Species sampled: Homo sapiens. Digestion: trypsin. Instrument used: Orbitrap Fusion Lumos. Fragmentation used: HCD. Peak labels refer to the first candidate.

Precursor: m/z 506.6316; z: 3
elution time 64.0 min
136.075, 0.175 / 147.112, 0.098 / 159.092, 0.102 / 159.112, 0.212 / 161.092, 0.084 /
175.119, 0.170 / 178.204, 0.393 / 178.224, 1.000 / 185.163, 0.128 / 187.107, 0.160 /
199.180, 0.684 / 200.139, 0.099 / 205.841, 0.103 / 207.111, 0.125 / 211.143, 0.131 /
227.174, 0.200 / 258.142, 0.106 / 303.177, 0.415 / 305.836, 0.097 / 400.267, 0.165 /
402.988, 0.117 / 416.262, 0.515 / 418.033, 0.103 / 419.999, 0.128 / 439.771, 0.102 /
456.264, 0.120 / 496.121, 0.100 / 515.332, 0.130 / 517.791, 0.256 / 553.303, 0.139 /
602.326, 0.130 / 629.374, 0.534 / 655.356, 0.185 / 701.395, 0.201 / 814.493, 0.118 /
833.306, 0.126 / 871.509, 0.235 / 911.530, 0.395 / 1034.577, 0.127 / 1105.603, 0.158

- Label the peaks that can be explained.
  175.119,y1 +R
303.177,y3 +GA
416.262,y4 +I
515.332,y5 +V
629.374,y6 +N
871.509,y7 +K[+114.0429]
1034.577,y8 +Y
517.791,y8^2+
1105.603,y9 +A
553.303,y9^2+
227.174,b2 +LL
199.180,a2
159.112,int(SV-CO)
187.107,int(SV)
136.075,immonium Y

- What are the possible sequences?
  LLSVAYK[+114.0429]NVIGAR
P(correct): 99%
Other contenders: none

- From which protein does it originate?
  14-3-3 protein epsilon (YWHAE, P62258), residues 44 to 56.